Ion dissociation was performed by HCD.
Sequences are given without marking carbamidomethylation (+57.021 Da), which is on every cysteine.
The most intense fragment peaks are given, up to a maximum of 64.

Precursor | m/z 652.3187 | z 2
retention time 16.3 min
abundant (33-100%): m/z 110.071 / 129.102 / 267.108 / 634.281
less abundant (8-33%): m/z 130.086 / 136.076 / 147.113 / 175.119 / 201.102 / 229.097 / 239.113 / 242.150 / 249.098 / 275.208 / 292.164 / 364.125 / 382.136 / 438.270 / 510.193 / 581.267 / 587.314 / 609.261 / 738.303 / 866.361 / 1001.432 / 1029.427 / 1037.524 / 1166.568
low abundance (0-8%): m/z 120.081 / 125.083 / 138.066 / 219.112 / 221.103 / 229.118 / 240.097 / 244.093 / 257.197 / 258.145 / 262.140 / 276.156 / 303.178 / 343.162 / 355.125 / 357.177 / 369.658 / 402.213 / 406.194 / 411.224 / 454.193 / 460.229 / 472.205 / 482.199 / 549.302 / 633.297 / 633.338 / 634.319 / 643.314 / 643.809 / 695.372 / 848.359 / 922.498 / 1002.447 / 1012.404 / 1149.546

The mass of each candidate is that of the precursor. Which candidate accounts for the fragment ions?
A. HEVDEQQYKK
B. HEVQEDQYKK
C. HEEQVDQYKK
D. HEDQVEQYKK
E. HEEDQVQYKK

Candidate D: HEDQVEQYKK. The matched b and y ions number 10 for A, 10 for B, 10 for C, 15 for D and 10 for E.

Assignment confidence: 99%
Matched peaks: 129.10: y1-H2O, 110.07: imm. H, 267.11: b2, 866.36: b7, 1037.52: y8, 147.11: y1, 239.11: a2, 510.19: b4, 609.26: b5, 738.30: b6, 275.21: y2, 249.10: b2-H2O, 1166.57: y9, 136.08: imm. Y, 130.09: y1-NH3, 438.27: y3, 382.14: b3, 292.16: int YK, 1001.43: a8, 364.13: b3-H2O, 1029.43: b8, 581.27: a5, 244.09: int DQ, 472.21: int EDQV, 343.16: int DQV, 1149.55: y9-NH3, 357.18: int QVE, 257.20: y2-H2O, 643.81: precursor-NH3++, 549.30: y4-NH3, 229.12: int VE, 695.37: y5, 369.66: b6++, 643.31: precursor-H2O++, 848.36: b7-H2O, 482.20: a4, 922.50: y7, 1012.40: b8-NH3